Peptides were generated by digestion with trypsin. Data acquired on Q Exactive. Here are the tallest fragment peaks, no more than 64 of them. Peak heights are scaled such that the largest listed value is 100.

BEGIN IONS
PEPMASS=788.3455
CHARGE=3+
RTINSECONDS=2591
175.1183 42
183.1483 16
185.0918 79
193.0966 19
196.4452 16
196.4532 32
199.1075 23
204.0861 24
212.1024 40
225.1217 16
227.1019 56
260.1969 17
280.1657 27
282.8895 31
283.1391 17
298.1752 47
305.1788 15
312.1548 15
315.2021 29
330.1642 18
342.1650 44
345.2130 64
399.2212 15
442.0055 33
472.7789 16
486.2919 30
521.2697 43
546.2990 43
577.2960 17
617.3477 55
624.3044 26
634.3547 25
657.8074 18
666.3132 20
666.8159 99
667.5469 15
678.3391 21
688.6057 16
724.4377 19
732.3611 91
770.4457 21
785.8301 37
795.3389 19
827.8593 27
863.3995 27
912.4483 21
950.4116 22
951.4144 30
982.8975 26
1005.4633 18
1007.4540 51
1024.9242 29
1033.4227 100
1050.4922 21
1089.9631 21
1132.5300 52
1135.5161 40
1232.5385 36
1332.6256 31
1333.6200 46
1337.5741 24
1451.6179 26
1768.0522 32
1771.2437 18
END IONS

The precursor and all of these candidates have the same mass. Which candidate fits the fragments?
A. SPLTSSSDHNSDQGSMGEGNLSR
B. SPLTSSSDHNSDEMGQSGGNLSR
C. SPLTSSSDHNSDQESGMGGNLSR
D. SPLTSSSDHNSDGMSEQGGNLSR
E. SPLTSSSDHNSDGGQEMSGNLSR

A, peptide SPLTSSSDHNSDQGSMGEGNLSR. Matched b and y ions per candidate: 14 for A, 11 for B, 12 for C, 11 for D and 11 for E.

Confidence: almost certain
Fragment annotation:
175.1183 → y1
185.0918 → b2
280.1657 → b3-H2O
298.1752 → b3
399.2212 → b4
546.2990 → y5
732.3611 → y7
785.8301 → y15-H2O^2
863.3995 → y8
982.8975 → y19^2
1007.4540 → y10
1024.9242 → y20-NH3^2
1033.4227 → y20^2
1089.9631 → y21^2
1135.5161 → y11
1232.5385 → y12-H2O
1337.5741 → y13
1451.6179 → y14